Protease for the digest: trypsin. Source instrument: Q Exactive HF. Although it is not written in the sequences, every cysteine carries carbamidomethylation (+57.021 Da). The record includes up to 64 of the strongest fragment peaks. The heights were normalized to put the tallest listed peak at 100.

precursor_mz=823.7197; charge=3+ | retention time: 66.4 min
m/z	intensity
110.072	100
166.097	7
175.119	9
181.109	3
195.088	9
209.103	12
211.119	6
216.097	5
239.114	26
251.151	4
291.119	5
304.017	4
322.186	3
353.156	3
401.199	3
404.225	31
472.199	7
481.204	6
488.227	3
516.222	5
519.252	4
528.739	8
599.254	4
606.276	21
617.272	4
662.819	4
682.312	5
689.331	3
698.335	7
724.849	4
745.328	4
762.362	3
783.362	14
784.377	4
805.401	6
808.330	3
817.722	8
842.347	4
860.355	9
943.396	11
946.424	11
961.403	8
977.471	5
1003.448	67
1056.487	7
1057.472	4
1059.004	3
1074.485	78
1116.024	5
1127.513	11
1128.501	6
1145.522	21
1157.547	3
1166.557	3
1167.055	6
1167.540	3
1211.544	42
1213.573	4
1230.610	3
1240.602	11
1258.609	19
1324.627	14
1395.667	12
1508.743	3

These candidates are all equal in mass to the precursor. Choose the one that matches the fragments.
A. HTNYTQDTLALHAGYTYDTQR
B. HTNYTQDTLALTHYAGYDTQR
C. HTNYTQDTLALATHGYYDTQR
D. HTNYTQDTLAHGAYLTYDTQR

Choice A, HTNYTQDTLALHAGYTYDTQR. Counting the matched b and y ions gives 31 for A, 27 for B, 28 for C and 25 for D.

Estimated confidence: 0.99
Peak identities:
110.072,H immonium
175.119,y1
181.109,internal-HA-CO
209.103,internal-HA
211.119,a2
216.097,internal-TN
239.114,b2
251.151,internal-LH
322.186,internal-ALH
353.156,b3
404.225,y3
472.199,b8-H2O++
481.204,b8++
488.227,a4
516.222,b4
519.252,y4
528.739,b9-H2O++
599.254,b5-H2O
606.276,y10++
617.272,b5
662.819,y11++
682.312,y5
689.331,b12-H2O++
698.335,b12++
724.849,b13-H2O++
745.328,b6
762.362,b14++
783.362,y6
805.401,y14++
817.722,precursor-H2O+++
842.347,b7-H2O
860.355,b7
943.396,b8-H2O
946.424,y7
961.403,b8
977.471,y17++
1003.448,y8
1059.004,y18++
1074.485,b9
1116.024,y19++
1127.513,b10-H2O
1128.501,b10-NH3
1145.522,b10
1157.547,y20-H2O++
1166.557,y20++
1167.055,y20++ 13C
1211.544,y10
1230.610,a11
1240.602,b11-H2O
1258.609,b11
1324.627,y11
1395.667,b12
1508.743,y13